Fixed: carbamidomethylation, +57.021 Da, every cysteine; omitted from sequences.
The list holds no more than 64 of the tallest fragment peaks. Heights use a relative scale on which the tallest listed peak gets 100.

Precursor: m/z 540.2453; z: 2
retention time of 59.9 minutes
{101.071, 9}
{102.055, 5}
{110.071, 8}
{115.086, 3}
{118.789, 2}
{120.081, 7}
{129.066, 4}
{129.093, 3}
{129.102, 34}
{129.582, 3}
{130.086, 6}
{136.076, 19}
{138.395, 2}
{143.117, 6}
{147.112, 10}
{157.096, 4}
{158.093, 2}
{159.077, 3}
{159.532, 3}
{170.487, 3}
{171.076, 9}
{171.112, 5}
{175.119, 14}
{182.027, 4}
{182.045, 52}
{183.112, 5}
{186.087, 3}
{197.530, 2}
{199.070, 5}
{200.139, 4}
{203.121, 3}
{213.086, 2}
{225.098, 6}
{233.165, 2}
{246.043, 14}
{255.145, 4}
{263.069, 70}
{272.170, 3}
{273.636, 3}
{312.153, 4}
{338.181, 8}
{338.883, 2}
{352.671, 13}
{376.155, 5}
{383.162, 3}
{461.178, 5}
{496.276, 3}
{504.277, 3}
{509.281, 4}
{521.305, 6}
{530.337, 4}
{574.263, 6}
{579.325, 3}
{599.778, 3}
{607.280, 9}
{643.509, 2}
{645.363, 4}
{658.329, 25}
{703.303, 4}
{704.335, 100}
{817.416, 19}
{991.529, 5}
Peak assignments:
175.119 y1 +R
272.170 y2 +P
607.280 y5 +GS(+27.99)Y
704.335 y6 +P
352.671 y6^2
817.416 y7 +L
263.069 b2 +DM(+15.99)
376.155 b3 +L
158.093 y1-NH3
255.145 y2-NH3
199.070 b2-CH4SO
312.153 b3-CH4SO
136.076 Imm-Y
Candidate: DM(+15.99)LPGS(+27.99)YPR
Conf.: highly likely
Modified residues: oxidation on M2 and formylation on S6
Calculated mass: 1078.4753 Da
Precursor mass error: +0.6 ppm
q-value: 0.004
Measured neutral mass: 1078.476 Da
Residues whose order the peaks leave open: D1-M2, G5-Y7

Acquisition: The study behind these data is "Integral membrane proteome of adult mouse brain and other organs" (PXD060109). Sampled organism(s): Mus musculus. Sample conditions: genotype: wild type; material: heart; extract: integral membrane fraction (carbonate-extracted); time: adult. Enzymatic digestion was performed using trypsin.